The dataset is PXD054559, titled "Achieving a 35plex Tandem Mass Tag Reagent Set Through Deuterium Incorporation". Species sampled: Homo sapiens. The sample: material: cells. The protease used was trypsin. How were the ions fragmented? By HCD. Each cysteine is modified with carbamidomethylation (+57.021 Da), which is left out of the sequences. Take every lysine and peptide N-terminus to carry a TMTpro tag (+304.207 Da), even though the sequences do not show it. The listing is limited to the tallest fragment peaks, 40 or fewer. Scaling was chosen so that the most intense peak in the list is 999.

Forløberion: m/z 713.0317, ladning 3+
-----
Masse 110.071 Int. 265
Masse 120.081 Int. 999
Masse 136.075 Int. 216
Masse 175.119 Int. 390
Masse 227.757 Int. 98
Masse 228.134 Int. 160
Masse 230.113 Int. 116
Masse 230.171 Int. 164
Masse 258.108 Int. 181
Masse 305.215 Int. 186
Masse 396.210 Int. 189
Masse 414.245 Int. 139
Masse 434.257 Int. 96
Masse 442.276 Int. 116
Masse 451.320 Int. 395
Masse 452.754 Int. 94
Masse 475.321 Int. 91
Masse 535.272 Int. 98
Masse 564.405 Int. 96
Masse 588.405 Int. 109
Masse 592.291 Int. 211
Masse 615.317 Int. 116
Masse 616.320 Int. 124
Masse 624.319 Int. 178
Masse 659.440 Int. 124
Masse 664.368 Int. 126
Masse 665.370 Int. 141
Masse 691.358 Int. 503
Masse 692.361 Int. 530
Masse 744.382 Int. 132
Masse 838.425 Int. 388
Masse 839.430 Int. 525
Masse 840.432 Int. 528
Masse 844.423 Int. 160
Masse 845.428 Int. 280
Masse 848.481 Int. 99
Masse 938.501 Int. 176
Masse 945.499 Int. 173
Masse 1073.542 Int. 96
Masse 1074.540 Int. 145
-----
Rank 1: DDGVFVQEVTQNSPAAR
P(correct): 0.99
Alternative assignments: -
Modifications: only the fixed ones | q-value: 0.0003 | Protein match: Neuroblast differentiation-associated protein AHNAK (AHNAK, Q09666) | Residues: 29-45
Peaks accounted for: F immonium = 120.081, b4 = 691.358, y1 = 175.119, b5 = 838.425, b3 = 592.291, whole tag = 305.215, y8 = 844.423, y4 = 414.245, y6 = 615.317, b2 = 535.272